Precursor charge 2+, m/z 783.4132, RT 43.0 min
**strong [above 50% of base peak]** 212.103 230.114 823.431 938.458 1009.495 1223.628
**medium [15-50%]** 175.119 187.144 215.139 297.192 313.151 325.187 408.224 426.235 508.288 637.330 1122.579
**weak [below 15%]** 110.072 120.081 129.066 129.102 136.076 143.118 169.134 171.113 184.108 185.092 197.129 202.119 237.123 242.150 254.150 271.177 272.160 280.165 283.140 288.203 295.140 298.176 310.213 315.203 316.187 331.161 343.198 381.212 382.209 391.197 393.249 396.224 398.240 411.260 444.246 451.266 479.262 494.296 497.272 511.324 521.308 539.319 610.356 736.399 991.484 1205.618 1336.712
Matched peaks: 1009.495: y9, 938.458: y8, 230.114: b3, 1223.628: y11, 823.431: y7, 212.103: b3-H2O, 1122.579: y10, 508.288: y4, 187.144: internal-TI-CO, 325.187: b4-H2O, 426.235: b5-H2O, 215.139: internal-TI, 175.119: y1, 637.330: y5, 298.176: internal-TIT-H2O, 197.129: internal-TI-H2O, 736.399: y6, 288.203: y2, 444.246: b5, 539.319: b6-H2O, 343.198: b4, 136.076: imm(Y), 315.203: a4, 316.187: internal-TIT, 271.177: y2-NH3, 451.266: y3, 610.356: b7-H2O, 129.066: b2, 202.119: a3, 991.484: y9-H2O, 1336.712: y12, 1205.618: y11-H2O
Matches:
* GATITLADSVEGYIR (confidence 99%)
PTMs: none | Theoretical neutral mass: 1564.8097 Da | Matched intensity: 76% | Protein: 30S ribosomal protein S1 (rpsA, B6EIY0) | Residues: 465-479 | Species: Aliivibrio salmonicida | Measured neutral mass: 1564.812 Da | Order taken from the database: G1-A2

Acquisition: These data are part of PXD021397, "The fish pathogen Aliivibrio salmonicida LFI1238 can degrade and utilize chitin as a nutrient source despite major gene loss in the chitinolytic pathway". Sample origin: Aliivibrio salmonicida LFI1238. The sample: strain: LFI1238; medium: minimal medium with 1% beta-chitin as sole carbon source; time: mid-exponential phase. Digestion was done with trypsin. Instrument: Q Exactive, HCD.